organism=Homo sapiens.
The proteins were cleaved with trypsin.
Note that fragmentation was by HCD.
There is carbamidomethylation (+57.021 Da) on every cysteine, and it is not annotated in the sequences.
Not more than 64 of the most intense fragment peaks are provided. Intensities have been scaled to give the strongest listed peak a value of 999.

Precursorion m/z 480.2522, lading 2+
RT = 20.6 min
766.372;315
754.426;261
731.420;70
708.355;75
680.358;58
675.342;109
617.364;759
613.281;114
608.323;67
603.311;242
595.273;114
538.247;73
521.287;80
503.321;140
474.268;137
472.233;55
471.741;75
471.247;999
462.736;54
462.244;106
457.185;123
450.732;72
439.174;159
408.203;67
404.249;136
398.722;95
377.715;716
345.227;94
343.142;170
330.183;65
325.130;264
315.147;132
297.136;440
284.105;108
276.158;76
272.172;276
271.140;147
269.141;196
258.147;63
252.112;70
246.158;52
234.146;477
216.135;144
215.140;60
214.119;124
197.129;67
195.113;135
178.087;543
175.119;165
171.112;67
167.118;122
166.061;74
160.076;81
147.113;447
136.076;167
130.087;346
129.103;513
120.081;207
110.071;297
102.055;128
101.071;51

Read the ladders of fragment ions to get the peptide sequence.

The precursor's neutral mass is 958.490 Da, given m/z 480.2522 and charge 2+.

y-ion ladder, read starting at the C-terminus, from H2O plus a proton (19.018):
y1 147.113: +128.095 = K
y2 234.146: +87.033 = S
y4 404.249: +170.103 = possibly A + V, or G + L/I (order not shown)
y5 503.321: +99.072 = V
y6 617.364: +114.043 = N
y7 754.426: +137.062 = H
Interval from the last y ion to the full peptide (MH+): 205.07 = Y with the terminal +42.01

b series | from N-terminus | start H+ (1.007):
b 343.142: +342.135 = residues not identified by this step
b 457.185: +114.043 = N
b 613.281: +156.096 = possibly R, or G + V (order not shown)
Step from the final b ion to the whole peptide (MH+ - H2O): 328.21 = residues not identified by this step

Across the two ladders, b 613.281 to the complement of y 404.249: 57.03 = G
Across the two ladders, b 613.281 to the complement of y 234.146: 113.08 = L/I

The peptide in the match is [Acetyl]-YHNVGLSK, at 958.487 Da by calculation. The ladders do not distinguish L from I.

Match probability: 0.99
Fragment assignments:
110.071	immonium H
129.103	y1-H2O
130.087	y1-NH3
136.076	immonium Y
147.113	y1
171.112	internal GL
178.087	a1
214.119	internal NV
216.135	y2-H2O
234.146	y2
252.112	internal HN
258.147	internal GLS
271.140	internal NVG
315.147	a2
325.130	b2-H2O
343.142	b2
377.715	y7^2+
404.249	y4
408.203	internal HNVG
439.174	b3-H2O
457.185	b3
471.247	prec-H2O^2+
471.741	prec-NH3^2+
503.321	y5
538.247	b4-H2O
613.281	b5
617.364	y6
708.355	b6-H2O
754.426	y7